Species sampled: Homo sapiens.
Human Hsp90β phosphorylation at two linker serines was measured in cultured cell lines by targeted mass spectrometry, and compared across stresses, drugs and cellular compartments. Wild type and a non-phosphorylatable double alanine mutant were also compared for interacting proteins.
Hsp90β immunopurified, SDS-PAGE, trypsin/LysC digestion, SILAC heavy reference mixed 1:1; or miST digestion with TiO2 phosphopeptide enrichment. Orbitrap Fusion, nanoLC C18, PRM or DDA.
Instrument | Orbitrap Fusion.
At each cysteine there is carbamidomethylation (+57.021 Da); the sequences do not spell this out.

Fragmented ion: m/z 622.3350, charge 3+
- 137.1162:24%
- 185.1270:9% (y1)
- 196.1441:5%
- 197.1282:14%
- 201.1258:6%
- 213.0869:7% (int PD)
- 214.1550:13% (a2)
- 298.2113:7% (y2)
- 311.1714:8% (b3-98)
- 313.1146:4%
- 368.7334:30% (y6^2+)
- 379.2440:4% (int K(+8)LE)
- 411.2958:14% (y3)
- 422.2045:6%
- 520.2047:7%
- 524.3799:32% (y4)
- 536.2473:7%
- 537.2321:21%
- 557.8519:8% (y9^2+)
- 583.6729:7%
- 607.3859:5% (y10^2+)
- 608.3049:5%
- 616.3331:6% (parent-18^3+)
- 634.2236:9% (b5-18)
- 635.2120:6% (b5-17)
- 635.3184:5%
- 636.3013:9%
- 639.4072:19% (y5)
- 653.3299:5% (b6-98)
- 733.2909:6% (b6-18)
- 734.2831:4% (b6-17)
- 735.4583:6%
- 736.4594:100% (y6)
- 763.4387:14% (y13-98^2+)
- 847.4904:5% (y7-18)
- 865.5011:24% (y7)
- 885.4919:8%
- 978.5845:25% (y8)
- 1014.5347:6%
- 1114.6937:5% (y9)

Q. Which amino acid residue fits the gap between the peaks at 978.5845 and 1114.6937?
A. Observed 136.1092, residue mass 136.1092, matched to lysine (K) with a heavy SILAC label.

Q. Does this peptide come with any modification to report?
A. Yes, the peptide is modified: phosphorylation on S3, a heavy SILAC label on K7 and a heavy SILAC label on R15.

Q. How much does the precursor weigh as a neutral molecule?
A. 1863.983 Da, i.e. (m/z − 1.00728) × 3.

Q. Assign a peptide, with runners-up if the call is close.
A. QIS(ph)QDVK(+8)LEPDILLR(+10)
Confidence: near certain

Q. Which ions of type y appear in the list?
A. y1, y2, y3, y4, y5, y6, y7, y8, y9 and y10.

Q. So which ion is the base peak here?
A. The signal at m/z 736.4594 corresponds to y6, namely the last 6 residues (PDILLR), charge 1+.